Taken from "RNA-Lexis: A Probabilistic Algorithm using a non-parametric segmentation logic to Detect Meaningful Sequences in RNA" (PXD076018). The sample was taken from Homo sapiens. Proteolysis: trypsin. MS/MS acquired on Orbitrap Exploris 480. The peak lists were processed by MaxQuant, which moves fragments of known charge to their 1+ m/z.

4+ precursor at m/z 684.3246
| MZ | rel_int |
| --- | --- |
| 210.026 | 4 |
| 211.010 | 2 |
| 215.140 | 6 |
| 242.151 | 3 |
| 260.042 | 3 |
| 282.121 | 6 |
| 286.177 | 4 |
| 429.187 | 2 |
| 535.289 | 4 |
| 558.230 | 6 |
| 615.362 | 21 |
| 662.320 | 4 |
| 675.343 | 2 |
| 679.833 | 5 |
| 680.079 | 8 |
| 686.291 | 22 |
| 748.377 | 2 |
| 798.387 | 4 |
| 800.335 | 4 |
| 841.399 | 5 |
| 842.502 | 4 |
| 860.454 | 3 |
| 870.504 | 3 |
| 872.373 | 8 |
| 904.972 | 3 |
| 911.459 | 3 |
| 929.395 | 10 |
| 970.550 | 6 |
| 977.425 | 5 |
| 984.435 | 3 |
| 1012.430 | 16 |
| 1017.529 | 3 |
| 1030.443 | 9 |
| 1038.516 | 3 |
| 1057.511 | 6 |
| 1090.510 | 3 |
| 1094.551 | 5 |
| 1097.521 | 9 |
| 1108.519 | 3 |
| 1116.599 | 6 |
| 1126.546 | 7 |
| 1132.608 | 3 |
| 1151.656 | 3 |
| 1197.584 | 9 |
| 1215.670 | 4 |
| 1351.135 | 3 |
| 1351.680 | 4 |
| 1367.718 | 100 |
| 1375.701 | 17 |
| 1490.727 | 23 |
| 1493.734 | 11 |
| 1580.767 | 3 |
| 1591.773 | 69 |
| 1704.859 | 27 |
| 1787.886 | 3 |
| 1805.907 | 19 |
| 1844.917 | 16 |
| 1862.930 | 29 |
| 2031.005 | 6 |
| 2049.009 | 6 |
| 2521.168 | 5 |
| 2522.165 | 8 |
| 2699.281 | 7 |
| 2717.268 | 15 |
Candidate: [+57.0215]-SHFEQWGTLTDC[+57.0215]VVMRDPNTKR
Reliability: 70%
Observed mass: 2733.269 Da
Peak labels:
615.362	y(5)
1017.529	y(8)
1116.599	y(9)
1215.670	y(10)
1375.701	y(11)
1490.727	y(12)
1591.773	y(13)
1704.859	y(14)
1805.907	y(15)
1862.930	y(16)
2049.009	y(17)
282.121	b(2)
429.187	b(3)
558.230	b(4)
686.291	b(5)
872.373	b(6)
929.395	b(7)
1030.443	b(8)
1787.886	y(15)-H2O
1844.917	y(16)-H2O
2031.005	y(17)-H2O
1012.430	b(8)-H2O
679.833	parent-H2O(4+)
680.079	parent-NH3(4+)
215.140	internal-TL